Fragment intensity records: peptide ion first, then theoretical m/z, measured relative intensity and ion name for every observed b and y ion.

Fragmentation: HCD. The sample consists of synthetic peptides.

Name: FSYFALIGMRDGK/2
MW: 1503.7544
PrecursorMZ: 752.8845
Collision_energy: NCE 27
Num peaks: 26
147.113 7 y1
204.134 18 y2
235.108 9 b2
319.161 3 y3
398.171 20 b3
475.262 8 y4
480.768 2 y9²⁺
545.239 7 b4
554.303 15 y10²⁺
606.303 11 y5
616.277 12 b5
635.834 34 y11²⁺
663.324 100 y6
679.350 18 y12²⁺
729.361 19 b6
776.408 63 y7
842.445 7 b7
889.492 51 y8
899.466 3 b8
960.530 56 y9
1107.598 28 y10
1186.608 4 b10
1270.661 8 y11
1301.635 15 b11
1357.693 5 y12
1358.656 6 b12

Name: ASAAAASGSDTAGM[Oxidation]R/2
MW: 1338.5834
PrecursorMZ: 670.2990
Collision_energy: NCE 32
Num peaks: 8
230.114 33 b3
301.151 71 b4
372.188 44 b5
753.320 27 y7
810.341 80 y8
897.373 100 y9
968.410 96 y10
1039.447 65 y11

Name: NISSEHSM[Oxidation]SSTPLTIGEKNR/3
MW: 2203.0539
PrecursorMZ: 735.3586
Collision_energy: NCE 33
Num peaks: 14
175.119 35 y1
228.134 44 b2
358.706 11 y6²⁺
409.230 14 y7²⁺
417.257 14 y3
514.298 71 y9²⁺
603.321 100 y5
668.300 11 b6
716.405 59 y6
817.453 68 y7
930.537 31 y8
988.971 44 y18²⁺
1027.589 71 y9
1177.479 29 b11